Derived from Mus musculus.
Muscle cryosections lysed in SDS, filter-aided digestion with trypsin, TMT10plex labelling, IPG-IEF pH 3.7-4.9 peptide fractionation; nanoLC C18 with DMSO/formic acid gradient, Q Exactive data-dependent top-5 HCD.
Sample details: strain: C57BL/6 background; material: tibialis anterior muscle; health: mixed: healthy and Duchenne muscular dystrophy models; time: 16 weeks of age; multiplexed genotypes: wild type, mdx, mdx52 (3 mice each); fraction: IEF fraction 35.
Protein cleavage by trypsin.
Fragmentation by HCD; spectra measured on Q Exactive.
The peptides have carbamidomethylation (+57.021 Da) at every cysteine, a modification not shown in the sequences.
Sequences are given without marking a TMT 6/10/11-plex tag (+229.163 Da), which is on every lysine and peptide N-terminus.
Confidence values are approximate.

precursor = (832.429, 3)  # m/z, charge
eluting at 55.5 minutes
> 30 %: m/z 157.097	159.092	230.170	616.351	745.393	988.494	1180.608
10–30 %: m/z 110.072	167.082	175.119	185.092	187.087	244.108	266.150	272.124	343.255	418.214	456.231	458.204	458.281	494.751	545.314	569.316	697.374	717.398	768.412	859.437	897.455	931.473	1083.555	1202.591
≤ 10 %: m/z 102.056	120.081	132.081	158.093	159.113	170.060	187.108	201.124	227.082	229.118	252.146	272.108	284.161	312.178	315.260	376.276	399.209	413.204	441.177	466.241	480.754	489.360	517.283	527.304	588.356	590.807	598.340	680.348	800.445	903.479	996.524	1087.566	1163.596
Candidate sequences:
#1 IDSAEWGVDLPSVEAQLGSHR - high
Modified residues: only the fixed ones; Elemental formula: C106[13C]4H172N29[15N]O36; Explained intensity: 85%; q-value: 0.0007; Protein's organism: Mus musculus; Observed mass: 2494.265 Da; Order not fixed by the main ion series: none
Matched peaks: 102.056 imm. E, 110.072 imm. H, 157.097 internal GV, 158.093 y1-NH3, 159.092 imm. W, 159.113 internal SV-CO, 167.082 internal PS-H2O, 175.119 y1, 185.092 internal PS, 187.108 internal SV, 201.124 internal DL-CO, 229.118 internal DL, 230.170 whole tag, 244.108 internal WG, 266.150 internal PSV-H2O, 272.124 internal GVD, 284.161 internal PSV, 312.178 y2, 315.260 a1, 343.255 b1, 399.209 y3, 413.204 internal DLPS, 456.231 y4, 458.204 internal WGVD, 458.281 b2, 527.304 b3-H2O, 545.314 b3, 569.316 y5, 588.356 a4, 590.807 y11++, 598.340 b4-H2O, 616.351 b4, 680.348 y6-NH3, 697.374 y6, 717.398 a5, 745.393 b5, 768.412 y7, 897.455 y8, 903.479 a6, 931.473 b6, 988.494 b7, 996.524 y9, 1083.555 y10, 1087.566 b8, 1180.608 y11, 1202.591 b9